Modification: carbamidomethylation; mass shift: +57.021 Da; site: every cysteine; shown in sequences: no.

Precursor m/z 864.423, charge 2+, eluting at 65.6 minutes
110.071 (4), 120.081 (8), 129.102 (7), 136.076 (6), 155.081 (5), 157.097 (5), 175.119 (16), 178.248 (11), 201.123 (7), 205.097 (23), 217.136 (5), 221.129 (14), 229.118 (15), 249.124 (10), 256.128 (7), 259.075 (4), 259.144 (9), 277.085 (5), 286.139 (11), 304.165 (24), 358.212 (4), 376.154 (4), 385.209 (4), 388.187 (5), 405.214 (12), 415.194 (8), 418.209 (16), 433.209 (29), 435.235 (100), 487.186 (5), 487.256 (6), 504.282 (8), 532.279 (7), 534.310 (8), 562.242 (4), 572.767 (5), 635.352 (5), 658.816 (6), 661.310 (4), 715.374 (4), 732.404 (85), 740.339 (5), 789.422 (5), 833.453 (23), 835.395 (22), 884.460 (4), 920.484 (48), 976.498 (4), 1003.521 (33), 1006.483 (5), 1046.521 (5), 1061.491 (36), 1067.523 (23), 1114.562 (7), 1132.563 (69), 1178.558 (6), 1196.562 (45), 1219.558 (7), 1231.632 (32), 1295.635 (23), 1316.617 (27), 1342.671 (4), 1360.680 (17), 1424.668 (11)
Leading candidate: FGVEVEM[+15.9949]STPTVPYR [0.99]
Precursor neutral mass: 1726.831 Da
Order not shown by the fragments: F1-G2, P13-Y14
Ions assigned:
y_3	435.235
y_6	732.404
y_10-CH4SO	1132.563
y_8	920.484
y_10	1196.562
y_9-CH4SO	1003.521
y_11-CH4SO	1231.632
b_4	433.209
b_3	304.165
y_9	1067.523
b_2	205.097
y_7	833.453
y_11	1295.635
y_12-CH4SO	1360.680
y_3-NH3	418.209
y_1	175.119
internal-VE	229.118
a_4	405.214
internal-GVE	286.139
y_12	1424.668
a_5	504.282
imm. F	120.081
y_4	534.310
b_4-H2O	415.194
internal-TV	201.123
b_5	532.279
internal-GV-CO	129.102
imm. Y	136.076
y_10-H2O	1178.558
internal-EM[+15.9949]	277.085
internal-GV	157.097
y_5	635.352
internal-GVEV	385.209
y_6-NH3	715.374
internal-VEM[+15.9949]	376.154
internal-EM[+15.9949]-H2O	259.075

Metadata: Biological source: Moorella thermoacetica ATCC 39073. Proteomics of the Moorella thermoacetica-CdS photosynthetic biohybrid system, aiming to clarify electron transport, CO2 fixation and energy production. Sample details: strain: ATCC 39073. The digestion used trypsin. Instrument and fragmentation method: Orbitrap Fusion Lumos, HCD.